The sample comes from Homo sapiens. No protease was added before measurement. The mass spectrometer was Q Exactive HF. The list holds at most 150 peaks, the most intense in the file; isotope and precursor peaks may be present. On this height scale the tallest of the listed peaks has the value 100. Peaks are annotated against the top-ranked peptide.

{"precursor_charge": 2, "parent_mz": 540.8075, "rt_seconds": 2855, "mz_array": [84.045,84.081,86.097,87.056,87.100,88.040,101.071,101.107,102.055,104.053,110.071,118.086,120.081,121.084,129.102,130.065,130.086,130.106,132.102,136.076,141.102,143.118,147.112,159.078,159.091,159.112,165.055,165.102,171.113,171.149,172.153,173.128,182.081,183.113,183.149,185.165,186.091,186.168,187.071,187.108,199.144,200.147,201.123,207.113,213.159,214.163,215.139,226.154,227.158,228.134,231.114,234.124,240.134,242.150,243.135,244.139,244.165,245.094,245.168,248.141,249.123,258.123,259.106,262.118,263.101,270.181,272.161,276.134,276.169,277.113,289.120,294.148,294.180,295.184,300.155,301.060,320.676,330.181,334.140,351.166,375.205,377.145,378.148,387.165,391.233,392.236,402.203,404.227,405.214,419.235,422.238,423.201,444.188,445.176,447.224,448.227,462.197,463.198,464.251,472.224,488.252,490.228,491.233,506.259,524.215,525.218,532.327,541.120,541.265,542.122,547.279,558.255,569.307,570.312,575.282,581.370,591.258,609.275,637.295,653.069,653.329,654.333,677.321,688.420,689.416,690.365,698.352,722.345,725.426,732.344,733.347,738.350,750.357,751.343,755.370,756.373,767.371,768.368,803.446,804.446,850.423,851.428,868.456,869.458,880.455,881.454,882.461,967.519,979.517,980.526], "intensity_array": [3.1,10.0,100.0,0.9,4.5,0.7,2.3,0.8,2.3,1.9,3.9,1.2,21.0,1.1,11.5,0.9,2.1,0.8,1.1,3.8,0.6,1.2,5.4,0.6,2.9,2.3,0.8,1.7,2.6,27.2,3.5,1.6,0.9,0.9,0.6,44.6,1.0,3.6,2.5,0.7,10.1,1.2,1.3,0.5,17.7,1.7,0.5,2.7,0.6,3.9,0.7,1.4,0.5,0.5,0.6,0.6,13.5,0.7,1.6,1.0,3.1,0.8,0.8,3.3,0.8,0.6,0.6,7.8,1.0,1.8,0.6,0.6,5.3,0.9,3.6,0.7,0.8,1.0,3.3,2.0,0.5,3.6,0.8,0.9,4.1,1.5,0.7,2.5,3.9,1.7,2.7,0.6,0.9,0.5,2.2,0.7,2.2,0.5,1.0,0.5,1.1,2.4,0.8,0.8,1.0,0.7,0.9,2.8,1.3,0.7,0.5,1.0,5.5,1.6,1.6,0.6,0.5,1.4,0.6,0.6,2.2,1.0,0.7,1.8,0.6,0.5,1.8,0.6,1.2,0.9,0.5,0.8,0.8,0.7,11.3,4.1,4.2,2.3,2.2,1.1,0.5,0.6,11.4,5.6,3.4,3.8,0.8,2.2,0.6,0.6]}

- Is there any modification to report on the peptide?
  Negative.

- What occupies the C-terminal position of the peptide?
  That is lysine (K).

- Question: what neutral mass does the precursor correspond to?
  The m/z less the proton mass (1.00728), all multiplied by 2, is 1079.600 Da.

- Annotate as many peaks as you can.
  y1 +K = 147.11, y2 +F = 294.18, y3 +Q = 422.24, y4 +F = 569.31, y5 +E = 698.35, y6 +G = 755.37, y7 +I = 868.46, y8 +V = 967.52, b2 +IV = 213.16, y1-18 = 129.10, y1-17 = 130.09, y2-18 = 276.17, y3-18 = 404.23, y3-17 = 405.21, y6-17 = 738.35, y7-17 = 851.43, a2 = 185.17, int. IG-28 = 143.12, int. IG = 171.11, int. GE = 187.07, int. FQ-28 = 248.14, int. VIG = 270.18, int. FQ = 276.13, int. IGE = 300.16, int. GEF = 334.14, int. FQF = 423.20, int. IGEF = 447.22, int. GEFQ = 462.20, immonium E-18 = 84.05, immonium K-17 = 84.08, immonium L/I = 86.10, immonium Q = 101.07, immonium K = 101.11, immonium E = 102.06, immonium F = 120.08, immonium L/I+i = 87.10, immonium F+i = 121.08, y1-18+i = 130.11, a2+i = 186.17, b2+i = 214.16, y2+i = 295.18, int. IGEF+i = 448.23, int. GEFQ+i = 463.20, y4+i = 570.31, y6+i = 756.37, y7+i = 869.46

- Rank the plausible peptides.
  1. IVIGEFQFK (prob. 99%)

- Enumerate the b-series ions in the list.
  b2.

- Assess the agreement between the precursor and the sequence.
  Since the calculated m/z is 540.8080, the error works out to -1.0 ppm.